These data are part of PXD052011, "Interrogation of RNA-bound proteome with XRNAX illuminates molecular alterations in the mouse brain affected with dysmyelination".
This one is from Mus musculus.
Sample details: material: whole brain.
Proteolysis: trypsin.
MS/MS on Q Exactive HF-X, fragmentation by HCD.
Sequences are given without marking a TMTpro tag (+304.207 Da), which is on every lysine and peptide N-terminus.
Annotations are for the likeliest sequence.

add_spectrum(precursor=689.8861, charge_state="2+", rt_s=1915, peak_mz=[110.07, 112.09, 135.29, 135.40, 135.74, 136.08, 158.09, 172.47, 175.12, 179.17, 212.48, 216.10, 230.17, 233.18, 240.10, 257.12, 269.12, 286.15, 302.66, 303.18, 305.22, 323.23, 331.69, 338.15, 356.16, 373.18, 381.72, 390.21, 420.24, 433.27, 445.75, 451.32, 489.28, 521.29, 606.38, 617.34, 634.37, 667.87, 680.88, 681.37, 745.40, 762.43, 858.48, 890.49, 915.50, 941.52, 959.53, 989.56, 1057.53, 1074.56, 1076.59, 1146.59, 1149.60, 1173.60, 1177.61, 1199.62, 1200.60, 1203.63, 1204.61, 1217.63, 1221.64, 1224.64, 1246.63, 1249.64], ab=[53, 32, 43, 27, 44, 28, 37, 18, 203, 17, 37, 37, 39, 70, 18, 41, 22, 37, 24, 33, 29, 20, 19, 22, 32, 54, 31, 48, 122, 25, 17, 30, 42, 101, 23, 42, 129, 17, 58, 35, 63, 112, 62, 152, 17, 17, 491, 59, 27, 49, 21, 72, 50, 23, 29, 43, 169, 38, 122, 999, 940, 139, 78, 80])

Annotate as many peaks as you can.
  175.12 y1
  303.18 y2
  390.21 y3
  489.28 y4
  617.34 y5
  745.40 y6
  858.48 y7
  959.53 y8
  420.24 b1
  521.29 b2
  634.37 b3
  762.43 b4
  890.49 b5
  989.56 b6
  1076.59 b7
  158.09 y1-NH3
  286.15 y2-NH3
  373.18 y3-NH3
  941.52 y8-H2O
  606.38 a3
  680.88 prec-H2O^2
  681.37 prec-NH3^2
  112.09 immonium R-NH3
  305.22 tag ion

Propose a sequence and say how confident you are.
* DTIQQVSQR [secure, 99%]